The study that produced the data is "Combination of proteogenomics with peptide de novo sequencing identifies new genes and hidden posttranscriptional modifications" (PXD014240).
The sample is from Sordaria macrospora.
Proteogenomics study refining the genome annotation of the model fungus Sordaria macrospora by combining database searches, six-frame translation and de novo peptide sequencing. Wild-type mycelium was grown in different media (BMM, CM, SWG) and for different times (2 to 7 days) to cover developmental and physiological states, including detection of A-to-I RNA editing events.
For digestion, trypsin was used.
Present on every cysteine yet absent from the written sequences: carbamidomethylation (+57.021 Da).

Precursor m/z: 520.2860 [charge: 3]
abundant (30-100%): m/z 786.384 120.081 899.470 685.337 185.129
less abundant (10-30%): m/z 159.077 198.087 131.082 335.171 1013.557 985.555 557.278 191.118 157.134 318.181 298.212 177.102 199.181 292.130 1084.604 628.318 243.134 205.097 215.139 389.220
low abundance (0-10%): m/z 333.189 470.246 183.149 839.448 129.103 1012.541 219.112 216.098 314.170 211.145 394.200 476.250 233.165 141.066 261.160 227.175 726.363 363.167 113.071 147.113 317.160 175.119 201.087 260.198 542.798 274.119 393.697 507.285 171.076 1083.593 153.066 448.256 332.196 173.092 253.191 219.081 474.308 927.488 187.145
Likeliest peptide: ASGFLALLTGASHSAR
Est. probability: 0.90
Chemical formula: C68H111N21O21 | Monoisotopic mass: 1557.8263 Da | Error: +6.3 ppm | Bonds covered: 12 of 15 | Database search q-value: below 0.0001 | Neutral mass: 1557.836 Da | Residues the ladder does not order: A1-S2, A6-L7, S14-A15
Matched peaks: 120.08: immonium F | 131.08: a_2 | 141.07: b_2-H2O | 157.13: int. LA-CO | 159.08: b_2 | 175.12: y_1 | 177.10: int. GF-CO | 185.13: int. LA | 187.15: int. LT-CO | 198.09: b_3-H2O | 199.18: int. LL-CO | 205.10: int. GF | 215.14: int. LT | 216.10: b_3 | 227.18: int. LL | 233.17: int. FL-CO | 261.16: int. FL | 274.12: int. SGF-H2O | 292.13: int. SGF | 298.21: int. LAL | 318.18: int. GFL | 332.20: int. FLA | 333.19: y_3 | 335.17: a_4 | 363.17: b_4 | 389.22: int. GFLA | 393.70: y_8 2+ | 448.26: a_5 | 470.25: y_4 | 476.25: b_5 | 557.28: y_5 | 628.32: y_6 | 685.34: y_7 | 786.38: y_8 | 899.47: y_9 | 1083.59: y_11